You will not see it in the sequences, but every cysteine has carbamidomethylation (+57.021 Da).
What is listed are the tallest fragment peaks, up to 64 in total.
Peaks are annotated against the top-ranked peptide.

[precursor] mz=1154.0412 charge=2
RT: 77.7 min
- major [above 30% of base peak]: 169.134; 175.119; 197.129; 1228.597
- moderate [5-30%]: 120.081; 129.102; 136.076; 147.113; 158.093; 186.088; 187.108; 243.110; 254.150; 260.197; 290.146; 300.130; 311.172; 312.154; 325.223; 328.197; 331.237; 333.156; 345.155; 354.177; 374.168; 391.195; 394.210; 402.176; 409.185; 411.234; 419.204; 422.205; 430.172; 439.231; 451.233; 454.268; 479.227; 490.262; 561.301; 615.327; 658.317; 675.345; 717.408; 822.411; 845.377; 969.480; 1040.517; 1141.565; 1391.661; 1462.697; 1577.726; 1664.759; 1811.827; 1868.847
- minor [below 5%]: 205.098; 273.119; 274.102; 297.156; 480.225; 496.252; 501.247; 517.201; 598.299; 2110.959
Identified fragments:
y1 175.119
y2 290.146
y3 391.195
y4 490.262
y5 561.301
y6 675.345
y7 822.411
y8 969.480
y9 1040.517
y10 1141.565
y11 1228.597
y12 1391.661
y13 1462.697
y14 1577.726
y15 1664.759
y16 1811.827
y17 1868.847
y20 2110.959
b2 197.129
b3 254.150
b4 311.172
b5 439.231
b6 496.252
b9 845.377
y1-NH3 158.093
y2-NH3 273.119
y3-NH3 374.168
y6-NH3 658.317
b5-NH3 422.205
b6-NH3 479.227
a2 169.134
a5 411.234
internal-GQ 186.088
internal-GF 205.098
internal-GGQ 243.110
internal-SDA 274.102
internal-GGQG 300.130
internal-QGF 333.156
internal-FFN 409.185
internal-AFFN 480.225
imm. F 120.081
imm. Y 136.076
Putative peptide: PVGGQGFSDAYSTAFFNAVTDR
ID confidence: 99%
Alternatives: none
Mods: none
Calculated monoisotopic mass: 2306.0604 Da
Precursor mass error: +3.2 ppm
Matched intensity: 78%
Cleavages seen: 20 of 21
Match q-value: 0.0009
Source protein: Lipoprotein, putative (TDE_1072, Q73NT0)
Order not shown by the fragments: P1-V2

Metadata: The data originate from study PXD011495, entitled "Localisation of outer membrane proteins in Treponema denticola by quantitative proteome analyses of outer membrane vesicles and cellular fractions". organism=Treponema denticola ATCC 35405. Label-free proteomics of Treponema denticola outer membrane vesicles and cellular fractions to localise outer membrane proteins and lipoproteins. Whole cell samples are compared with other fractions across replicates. Recorded for this sample: strain: ATCC 35405. Enzymatic digestion was performed using trypsin. Measured on Q Exactive (HCD).